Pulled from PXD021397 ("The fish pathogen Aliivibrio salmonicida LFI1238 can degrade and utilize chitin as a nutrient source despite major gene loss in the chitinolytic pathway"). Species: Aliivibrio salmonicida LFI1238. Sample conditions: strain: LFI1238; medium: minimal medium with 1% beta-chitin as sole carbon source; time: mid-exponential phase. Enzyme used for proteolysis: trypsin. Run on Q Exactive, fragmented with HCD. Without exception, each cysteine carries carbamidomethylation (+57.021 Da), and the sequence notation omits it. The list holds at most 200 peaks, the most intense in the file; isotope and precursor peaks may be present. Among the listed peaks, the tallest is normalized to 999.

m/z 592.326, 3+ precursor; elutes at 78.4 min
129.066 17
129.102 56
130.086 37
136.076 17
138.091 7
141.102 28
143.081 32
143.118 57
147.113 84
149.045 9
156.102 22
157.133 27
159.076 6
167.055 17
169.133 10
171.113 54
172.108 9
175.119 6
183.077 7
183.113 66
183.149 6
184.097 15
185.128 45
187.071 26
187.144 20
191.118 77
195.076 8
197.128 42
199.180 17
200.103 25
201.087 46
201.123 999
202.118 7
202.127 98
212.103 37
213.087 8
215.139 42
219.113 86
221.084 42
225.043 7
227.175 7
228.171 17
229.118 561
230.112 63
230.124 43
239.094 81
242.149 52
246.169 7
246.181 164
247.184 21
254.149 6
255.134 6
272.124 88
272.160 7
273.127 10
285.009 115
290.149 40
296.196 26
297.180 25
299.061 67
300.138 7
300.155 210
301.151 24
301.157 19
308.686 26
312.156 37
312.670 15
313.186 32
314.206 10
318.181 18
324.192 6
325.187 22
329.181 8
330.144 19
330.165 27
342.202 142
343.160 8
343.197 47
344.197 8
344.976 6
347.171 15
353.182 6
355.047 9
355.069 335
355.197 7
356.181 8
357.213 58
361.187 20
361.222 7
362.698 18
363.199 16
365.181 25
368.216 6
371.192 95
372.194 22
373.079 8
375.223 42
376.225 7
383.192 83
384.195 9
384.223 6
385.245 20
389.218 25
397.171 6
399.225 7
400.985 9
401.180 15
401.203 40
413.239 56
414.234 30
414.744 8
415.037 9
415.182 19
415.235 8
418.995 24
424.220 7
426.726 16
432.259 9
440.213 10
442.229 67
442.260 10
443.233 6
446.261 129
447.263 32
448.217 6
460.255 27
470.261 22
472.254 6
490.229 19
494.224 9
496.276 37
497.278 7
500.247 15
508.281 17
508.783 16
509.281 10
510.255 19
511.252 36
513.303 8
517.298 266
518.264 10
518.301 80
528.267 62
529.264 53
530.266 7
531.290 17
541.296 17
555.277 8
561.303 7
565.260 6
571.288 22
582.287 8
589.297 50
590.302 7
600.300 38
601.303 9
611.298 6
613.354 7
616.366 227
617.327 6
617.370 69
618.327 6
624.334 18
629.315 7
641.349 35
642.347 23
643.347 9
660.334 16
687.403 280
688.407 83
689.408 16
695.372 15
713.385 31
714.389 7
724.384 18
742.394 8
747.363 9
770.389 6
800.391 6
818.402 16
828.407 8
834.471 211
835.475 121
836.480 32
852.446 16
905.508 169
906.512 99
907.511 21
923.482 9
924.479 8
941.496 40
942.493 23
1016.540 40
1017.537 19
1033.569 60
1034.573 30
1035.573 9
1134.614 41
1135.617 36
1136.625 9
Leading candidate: DLIADLTQAFAVAAEVK
Confidence: very strong
PTMs: none; Chemical formula: C80H131N19O26; Calculated monoisotopic mass: 1773.9513 Da; Backbone bonds with an ion: 15 of 16; Protein: Cystathionine gamma-synthase (O-succinylhomoserin (Thiol)-lyase) (metB, B6EMM7); Location: 372-388; Residues the ladder does not order: D1-L2
Fragment ions: 129.10 y1-H2O, 130.09 y1-NH3, 143.08 int AA, 143.12 int AV-CO, 147.11 y1, 157.13 int IA-CO, 159.08 int AD-CO, 171.11 int AV, 172.11 int QA-CO, 183.08 int AE-H2O, 185.13 int IA, 187.07 int AD, 187.14 int LT-CO, 191.12 int AF-CO, 197.13 int LT-H2O, 199.18 int LI-CO, 200.10 int QA, 201.09 int AE, 201.12 a2, 202.12 int TQ-CO, 202.13 a2 M+1, 212.10 int TQ-H2O, 215.14 int LT, 219.11 int AF, 227.18 int LI, 228.17 y2-H2O, 229.12 b2, 230.11 int TQ, 230.12 b2 M+1, 242.15 int AVA, 246.18 y2, 247.18 y2 M+1, 272.12 int AAE, 273.13 int AAE M+1, 290.15 int AFA, 300.16 int IAD, 301.15 int TQA, 301.16 int IAD M+1, 308.69 y6 2+, 312.16 int DLT-H2O, 313.19 int AVAA, 314.21 a3, 318.18 int FAV, 324.19 b3-H2O, 325.19 int LTQ-H2O, 330.17 int DLT, 342.20 b3, 343.20 int LTQ, 344.20 int LTQ M+1, 347.17 int QAF, 357.21 y3-H2O, 371.19 int VAAE, 372.19 int VAAE M+1, 375.22 y3, 376.23 y3 M+1, 385.25 a4, 389.22 int AFAV, 401.20 int ADLT, 413.24 b4, 414.23 int LTQA, 446.26 y4, 447.26 y4 M+1, 448.22 int TQAF, 508.28 y10-H2O 2+, 508.78 y10-H2O 2+ M+1, 509.28 y10-H2O 2+ M+2, 510.26 b5-H2O, 517.30 y5, 518.30 y5 M+1, 528.27 b5, 613.35 a6, 616.37 y6, 617.37 y6 M+1, 641.35 b6, 642.35 b6 M+1, 643.35 b6 M+2, 687.40 y7, 688.41 y7 M+1, 689.41 y7 M+2, 724.38 b7-H2O, 742.39 b7, 834.47 y8, 835.48 y8 M+1, 836.48 y8 M+2, 852.45 b8-H2O, 905.51 y9, 906.51 y9 M+1, 907.51 y9 M+2, 923.48 b9-H2O, 924.48 b9-H2O M+1, 941.50 b9, 942.49 b9 M+1, 1016.54 y10-NH3, 1017.54 y10-NH3 M+1, 1033.57 y10, 1034.57 y10 M+1, 1035.57 y10 M+2, 1134.61 y11, 1135.62 y11 M+1, 1136.63 y11 M+2